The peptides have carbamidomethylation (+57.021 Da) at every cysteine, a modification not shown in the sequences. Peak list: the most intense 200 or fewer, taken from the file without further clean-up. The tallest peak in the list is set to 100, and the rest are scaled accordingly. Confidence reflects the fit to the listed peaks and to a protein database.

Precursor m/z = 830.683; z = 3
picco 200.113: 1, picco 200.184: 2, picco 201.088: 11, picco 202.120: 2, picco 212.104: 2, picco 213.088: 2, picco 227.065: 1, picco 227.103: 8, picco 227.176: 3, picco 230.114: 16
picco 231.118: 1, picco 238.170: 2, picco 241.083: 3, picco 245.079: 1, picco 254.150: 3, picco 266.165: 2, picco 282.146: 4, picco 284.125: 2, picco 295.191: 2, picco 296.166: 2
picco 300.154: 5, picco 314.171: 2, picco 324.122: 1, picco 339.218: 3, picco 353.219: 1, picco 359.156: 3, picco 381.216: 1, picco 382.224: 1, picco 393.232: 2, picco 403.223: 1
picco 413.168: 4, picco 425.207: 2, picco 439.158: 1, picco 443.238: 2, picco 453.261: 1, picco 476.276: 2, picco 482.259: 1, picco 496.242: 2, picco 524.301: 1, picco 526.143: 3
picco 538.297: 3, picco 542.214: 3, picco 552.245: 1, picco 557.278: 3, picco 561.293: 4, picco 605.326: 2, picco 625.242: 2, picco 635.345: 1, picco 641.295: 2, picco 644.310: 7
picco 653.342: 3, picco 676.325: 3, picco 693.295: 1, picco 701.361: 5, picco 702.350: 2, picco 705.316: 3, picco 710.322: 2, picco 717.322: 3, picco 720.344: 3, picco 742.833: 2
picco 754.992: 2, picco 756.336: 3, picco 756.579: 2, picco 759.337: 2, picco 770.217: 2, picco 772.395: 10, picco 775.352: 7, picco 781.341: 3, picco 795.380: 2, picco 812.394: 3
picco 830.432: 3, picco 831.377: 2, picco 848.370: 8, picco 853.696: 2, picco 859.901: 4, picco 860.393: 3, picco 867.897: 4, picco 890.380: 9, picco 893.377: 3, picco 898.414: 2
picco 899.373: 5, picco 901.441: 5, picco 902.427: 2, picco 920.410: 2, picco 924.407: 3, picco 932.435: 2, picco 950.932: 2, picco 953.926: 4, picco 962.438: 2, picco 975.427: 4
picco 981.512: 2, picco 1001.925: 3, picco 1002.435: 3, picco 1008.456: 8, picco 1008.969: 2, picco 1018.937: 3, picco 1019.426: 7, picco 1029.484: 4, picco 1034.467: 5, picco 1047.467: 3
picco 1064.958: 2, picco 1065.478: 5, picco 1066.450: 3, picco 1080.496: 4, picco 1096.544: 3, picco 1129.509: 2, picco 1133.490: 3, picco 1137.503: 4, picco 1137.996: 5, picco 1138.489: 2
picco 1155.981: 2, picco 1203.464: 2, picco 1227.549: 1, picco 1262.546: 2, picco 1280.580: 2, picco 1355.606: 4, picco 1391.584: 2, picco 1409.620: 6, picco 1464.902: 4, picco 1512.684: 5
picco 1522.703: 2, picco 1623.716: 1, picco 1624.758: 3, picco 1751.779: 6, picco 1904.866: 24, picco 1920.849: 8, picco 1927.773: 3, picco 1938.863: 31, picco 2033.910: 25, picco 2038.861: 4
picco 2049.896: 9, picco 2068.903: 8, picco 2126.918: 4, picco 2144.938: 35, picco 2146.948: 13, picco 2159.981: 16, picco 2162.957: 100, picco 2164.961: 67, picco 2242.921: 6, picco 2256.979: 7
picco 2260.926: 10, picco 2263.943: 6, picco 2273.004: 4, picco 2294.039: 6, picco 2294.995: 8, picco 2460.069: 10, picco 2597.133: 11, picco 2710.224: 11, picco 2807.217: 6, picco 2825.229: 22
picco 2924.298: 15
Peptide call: TQEEGEER[Label:13C(6)]AES[Phospho]EQEAYLR[Label:13C(6)]ED [99%]
Matched intensity: 29% | Bonds covered: 9 of 19 | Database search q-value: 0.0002 | Protein match: Diablo IAP-binding mitochondrial protein (DIABLO, Q9NR28) | Species: Homo sapiens | Measured neutral mass: 2489.027 Da
Peak assignments: 2162.957: y18-H3PO4 | 2033.910: y17-H3PO4 | 1904.866: y16-H3PO4 | 230.114: b2 | 2260.926: y18 | 772.395: y6 | 1019.426: b9-NH3 | 2242.921: y18-H2O | 1065.478: b18-H3PO4 2+ | 901.441: y7 | 701.361: y5 | 859.901: y14-H3PO4 2+ | 1029.484: y8 | 1002.435: y16 2+ 13C | 1066.450: y17 2+ | 538.297: y4 | 1001.925: y16 2+ | 359.156: b3 | 795.380: y13-H3PO4 2+ | 425.207: y3 | 212.104: b2-H2O | 213.088: b2-NH3 | 202.120: a2 | 1227.549: y10-H3PO4 | 231.118: b2 13C | 245.079: y2-H2O

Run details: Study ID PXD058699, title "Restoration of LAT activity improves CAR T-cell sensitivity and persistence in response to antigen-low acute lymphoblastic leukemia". Organism: Homo sapiens. The proteins had been digested by trypsin. The instrument in this experiment was Q Exactive HF-X. Where isotope peaks gave a fragment's charge, it was converted to its singly charged m/z.